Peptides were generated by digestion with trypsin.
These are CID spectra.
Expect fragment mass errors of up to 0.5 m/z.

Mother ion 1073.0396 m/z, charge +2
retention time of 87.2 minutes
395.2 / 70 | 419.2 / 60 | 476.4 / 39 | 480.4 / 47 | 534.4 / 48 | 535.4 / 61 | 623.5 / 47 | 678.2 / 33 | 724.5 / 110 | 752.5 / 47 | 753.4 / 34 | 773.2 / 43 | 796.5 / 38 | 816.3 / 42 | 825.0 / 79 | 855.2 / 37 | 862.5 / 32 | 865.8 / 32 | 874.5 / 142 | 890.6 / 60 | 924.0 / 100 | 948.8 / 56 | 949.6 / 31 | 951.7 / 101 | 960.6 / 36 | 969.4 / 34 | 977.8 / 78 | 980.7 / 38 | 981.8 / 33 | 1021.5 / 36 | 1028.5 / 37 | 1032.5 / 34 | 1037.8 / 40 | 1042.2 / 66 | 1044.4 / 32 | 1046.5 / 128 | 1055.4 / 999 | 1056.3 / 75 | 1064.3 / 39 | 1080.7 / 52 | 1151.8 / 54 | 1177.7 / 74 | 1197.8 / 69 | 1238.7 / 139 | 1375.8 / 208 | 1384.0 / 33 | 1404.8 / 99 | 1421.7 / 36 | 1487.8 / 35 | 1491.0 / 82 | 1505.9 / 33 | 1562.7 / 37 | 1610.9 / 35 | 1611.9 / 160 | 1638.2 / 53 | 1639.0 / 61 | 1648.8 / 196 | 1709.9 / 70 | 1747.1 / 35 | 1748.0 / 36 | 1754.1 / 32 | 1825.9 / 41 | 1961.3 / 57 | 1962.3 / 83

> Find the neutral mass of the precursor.
2144.065 Da, i.e. (m/z − 1.00728) × 2.

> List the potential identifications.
{"QGIVVGTDHSAENITGFYTK[+8.0142]": "99%"}

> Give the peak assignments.
419.2 -> y3+, 623.5 -> y5+, 724.5 -> y6+, 951.7 -> y8+, 1080.7 -> y9+, 1238.7 -> y11+, 1375.8 -> y12+, 796.5 -> y14++, 1648.8 -> y15+, 825.0 -> y15++, 874.5 -> y16++, 924.0 -> y17++, 980.7 -> y18++, 1421.7 -> b14+, 480.4 -> b5-NH3+, 752.5 -> b8-H2O+, 890.6 -> b9-NH3+, 1177.7 -> b12-NH3+, 1404.8 -> b14-NH3+, 1505.9 -> b15-NH3+, 1562.7 -> b16-NH3+, 1709.9 -> b17-NH3+